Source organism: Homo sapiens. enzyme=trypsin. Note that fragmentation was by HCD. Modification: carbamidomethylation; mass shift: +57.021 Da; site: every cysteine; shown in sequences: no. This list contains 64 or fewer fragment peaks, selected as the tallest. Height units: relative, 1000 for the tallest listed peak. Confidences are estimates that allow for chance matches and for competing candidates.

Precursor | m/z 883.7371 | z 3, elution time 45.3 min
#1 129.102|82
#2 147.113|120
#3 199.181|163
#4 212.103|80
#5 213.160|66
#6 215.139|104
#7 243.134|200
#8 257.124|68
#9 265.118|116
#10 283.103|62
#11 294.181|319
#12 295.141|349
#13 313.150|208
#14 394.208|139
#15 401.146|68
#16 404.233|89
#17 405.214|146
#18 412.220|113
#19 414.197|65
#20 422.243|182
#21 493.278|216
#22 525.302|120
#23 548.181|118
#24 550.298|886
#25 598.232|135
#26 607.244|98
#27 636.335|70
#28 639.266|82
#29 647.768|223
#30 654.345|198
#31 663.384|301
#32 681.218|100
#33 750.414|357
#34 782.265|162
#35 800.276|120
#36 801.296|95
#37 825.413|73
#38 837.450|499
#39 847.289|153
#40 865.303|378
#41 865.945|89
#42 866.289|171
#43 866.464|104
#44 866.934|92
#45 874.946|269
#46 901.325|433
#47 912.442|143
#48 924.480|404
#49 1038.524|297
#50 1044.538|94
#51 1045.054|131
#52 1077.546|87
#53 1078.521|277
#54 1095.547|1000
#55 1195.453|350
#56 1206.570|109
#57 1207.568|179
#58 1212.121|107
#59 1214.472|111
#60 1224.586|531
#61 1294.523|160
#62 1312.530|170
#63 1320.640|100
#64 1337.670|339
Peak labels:
- y_1 +K, 147.113
- y_2 +F, 294.181
- y_3 +Q, 422.243
- y_4 +A, 493.278
- y_5 +G, 550.298
- y_6 +I, 663.384
- y_7 +S, 750.414
- y_8 +S, 837.450
- y_9 +S, 924.480
- y_10 +N, 1038.524
- y_11 +G, 1095.547
- y_12 +E, 1224.586
- y_13 +L, 1337.670
- y_18²⁺, 874.946
- b_7, 800.276
- b_8 +T, 901.325
- b_13, 1312.530
- y_1-H2O, 129.102
- y_3-NH3, 405.214
- y_11-NH3, 1078.521
- y_12-H2O, 1206.570
- y_12-NH3, 1207.568
- y_13-NH3, 1320.640
- y_18-H2O²⁺, 865.945
- b_6-H2O, 681.218
- b_7-H2O, 782.265
- b_12-H2O, 1195.453
- b_13-H2O, 1294.523
- a_2, 265.118
- internal-PGG, 212.103
- internal-VL, 213.160
- internal-LE-CO, 215.139
- internal-LE, 243.134
- internal-GAQ, 257.124
- internal-TPGG, 313.150
- internal-PGGTV, 412.220
- internal-LEGN, 414.197
- internal-PGGTVL, 525.302
Matches:
* EYGSM[Oxidation]DTTPGGTVLEGNSSSIGAQFK	99%
Modified residues: oxidation on M5
Molecular formula: C111H173N29O44S
Calculated monoisotopic mass: 2648.1912 Da
Precursor mass error: -0.6 ppm
Matched intensity: 73%
Bonds covered: 15 of 25
Taxon: Homo sapiens